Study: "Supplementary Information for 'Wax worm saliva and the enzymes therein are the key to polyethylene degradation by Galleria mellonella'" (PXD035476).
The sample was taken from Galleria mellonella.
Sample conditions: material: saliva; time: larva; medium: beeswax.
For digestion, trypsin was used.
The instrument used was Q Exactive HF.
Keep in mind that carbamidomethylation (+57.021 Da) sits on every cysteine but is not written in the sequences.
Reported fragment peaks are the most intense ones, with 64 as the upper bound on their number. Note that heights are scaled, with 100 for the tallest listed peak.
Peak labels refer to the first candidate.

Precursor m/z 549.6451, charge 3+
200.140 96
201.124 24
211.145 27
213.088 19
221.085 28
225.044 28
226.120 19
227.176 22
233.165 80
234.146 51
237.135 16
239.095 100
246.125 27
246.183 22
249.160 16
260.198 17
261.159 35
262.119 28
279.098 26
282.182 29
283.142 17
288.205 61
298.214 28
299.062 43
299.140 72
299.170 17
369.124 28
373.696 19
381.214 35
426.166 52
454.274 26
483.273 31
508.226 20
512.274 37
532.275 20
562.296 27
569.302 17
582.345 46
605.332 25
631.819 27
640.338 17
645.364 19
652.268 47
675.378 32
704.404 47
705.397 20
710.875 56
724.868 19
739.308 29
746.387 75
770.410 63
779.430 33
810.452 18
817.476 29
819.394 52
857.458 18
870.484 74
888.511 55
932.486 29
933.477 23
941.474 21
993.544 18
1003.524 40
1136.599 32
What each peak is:
- 234.15: y2 +SK
- 381.21: y3 +F
- 779.43: y7
- 1136.60: y10 +NDK
- 710.88: y13++ +ANV
- 227.18: b2 +LI
- 298.21: b3 +A
- 704.40: y6-H2O
Rank 1: LIANVNDKGLEVFSK (very likely, 90%)
PTMs: none; Formula: C74H123N19O23; Calculated monoisotopic mass: 1645.9039 Da; Error: +5.8 ppm; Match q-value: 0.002; Measured neutral mass: 1645.913 Da